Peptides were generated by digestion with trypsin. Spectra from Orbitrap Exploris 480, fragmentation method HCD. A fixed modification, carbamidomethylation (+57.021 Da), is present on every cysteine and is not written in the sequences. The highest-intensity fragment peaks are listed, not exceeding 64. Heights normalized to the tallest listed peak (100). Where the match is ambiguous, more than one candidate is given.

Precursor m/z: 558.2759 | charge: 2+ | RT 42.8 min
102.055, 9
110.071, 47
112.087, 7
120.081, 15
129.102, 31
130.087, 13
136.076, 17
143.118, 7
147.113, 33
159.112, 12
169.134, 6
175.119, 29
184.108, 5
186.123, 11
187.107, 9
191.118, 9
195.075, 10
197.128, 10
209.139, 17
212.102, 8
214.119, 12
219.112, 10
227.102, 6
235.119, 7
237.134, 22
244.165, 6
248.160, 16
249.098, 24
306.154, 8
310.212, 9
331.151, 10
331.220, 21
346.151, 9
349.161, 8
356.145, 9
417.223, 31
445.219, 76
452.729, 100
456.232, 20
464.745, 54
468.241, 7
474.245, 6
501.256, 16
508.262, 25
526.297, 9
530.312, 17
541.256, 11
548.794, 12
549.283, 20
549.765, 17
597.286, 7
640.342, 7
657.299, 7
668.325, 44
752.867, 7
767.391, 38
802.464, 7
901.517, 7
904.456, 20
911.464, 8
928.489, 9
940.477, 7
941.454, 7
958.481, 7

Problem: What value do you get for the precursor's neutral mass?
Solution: M = (m/z − 1.00728) × 2 = 1114.537 Da.

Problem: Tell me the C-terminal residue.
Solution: Lysine, symbol K.

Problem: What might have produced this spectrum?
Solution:
#1 NPHVAEGYTK	99%

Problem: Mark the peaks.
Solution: {"immonium E": 102.055, "immonium H": 110.071, "y1-H2O": 129.102, "y1-NH3": 130.087, "immonium Y": 136.076, "y1": 147.113, "a2": 184.108, "b2-NH3": 195.075, "int HV-CO": 209.139, "b2": 212.102, "int PH": 235.119, "int HV": 237.134, "y2": 248.160, "b3-H2O": 331.151, "b3": 349.161, "y8++": 452.729, "y4": 468.241, "y9++": 501.256, "parent-NH3++": 549.765, "y5": 597.286, "y6": 668.325, "y7": 767.391, "y8": 904.456}

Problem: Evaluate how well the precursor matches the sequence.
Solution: Error -3.1 ppm vs. calculated m/z 558.2776.